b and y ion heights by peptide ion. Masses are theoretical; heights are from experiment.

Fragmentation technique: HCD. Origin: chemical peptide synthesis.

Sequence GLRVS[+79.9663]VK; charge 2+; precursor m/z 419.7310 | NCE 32
147.113;100 [y1]
327.214;30 [b3]
246.181;14 [y2]
426.282;9 [b4]
171.113;5 [b2]
413.180;1 [y3]
668.349;1 [y5]

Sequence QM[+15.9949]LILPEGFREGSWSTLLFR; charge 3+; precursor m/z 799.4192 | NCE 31
891.452;100 [y15(2+)]
947.994;55 [y16(2+)]
1061.078;32 [y18(2+)]
1004.536;24 [y17(2+)]
778.404;17 [y13(2+)]
276.101;8 [b2]
175.119;6 [y1]
389.185;5 [b3]
842.926;5 [y14(2+)]
502.269;3 [b4]
736.435;2 [y6]
1066.568;2 [y9]
1195.611;2 [y10]
548.355;1 [y4]
922.515;1 [y7]

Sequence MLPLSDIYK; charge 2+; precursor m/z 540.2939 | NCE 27
418.232;100 [y7(2+)]
835.456;47 [y7]
245.132;13 [b2]
625.319;6 [y5]
738.403;4 [y6]
474.774;2 [y8(2+)]
423.260;1 [y3]

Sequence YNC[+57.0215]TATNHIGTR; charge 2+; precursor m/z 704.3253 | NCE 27
565.772;100 [y10(2+)]
1130.537;88 [y10]
333.188;85 [y3]
869.459;80 [y8]
798.422;74 [y7]
970.506;74 [y9]
622.794;72 [y11(2+)]
278.114;43 [b2]
697.374;34 [y6]
438.144;33 [b3]
446.272;32 [y4]
583.331;30 [y5]
962.378;24 [b8]
1075.463;23 [b9]
175.119;18 [y1]
276.167;10 [y2]

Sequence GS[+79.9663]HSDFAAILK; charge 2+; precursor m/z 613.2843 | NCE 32
864.483;100 [y8]
260.197;98 [y2]
147.113;76 [y1]
777.451;32 [y7]
501.274;26 [y9(2+)]
662.424;18 [y6]
373.281;17 [y3]
444.318;11 [y4]
515.355;9 [y5]
853.288;5 [b8]

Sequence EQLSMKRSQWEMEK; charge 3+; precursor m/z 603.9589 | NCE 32
720.342;100 [y11(2+)]
776.884;98 [y12(2+)]
147.113;43 [y1]
258.108;37 [b2]
676.826;28 [y10(2+)]
407.196;22 [y3]
611.306;22 [y9(2+)]
276.155;17 [y2]
832.382;15 [b13(2+)]
767.861;11 [b12(2+)]
547.258;9 [y8(2+)]
722.318;8 [y5]
536.238;6 [y4]
840.913;6 [y13(2+)]
702.340;5 [b11(2+)]
371.193;3 [b3]
937.408;3 [y7]
544.779;2 [b9(2+)]
1093.510;2 [y8]

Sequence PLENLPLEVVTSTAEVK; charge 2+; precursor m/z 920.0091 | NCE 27
1272.705;100 [y12]
567.314;58 [b5]
454.230;21 [b4]
340.187;17 [b3]
211.144;9 [b2]
834.457;9 [y8]
735.388;8 [y7]
933.525;8 [y9]
1062.568;6 [y10]
636.856;5 [y12(2+)]
1385.789;5 [y13]
1499.832;5 [y14]
246.181;4 [y2]
634.341;4 [y6]
906.493;4 [b8]
1005.562;4 [b9]
1175.652;4 [y11]
547.309;3 [y5]
1104.630;3 [b10]
1628.874;3 [y15]
147.113;2 [y1]
375.224;2 [y3]
446.261;2 [y4]
664.366;2 [b6]
693.398;2 [y13(2+)]
777.451;2 [b7]
814.941;2 [y15(2+)]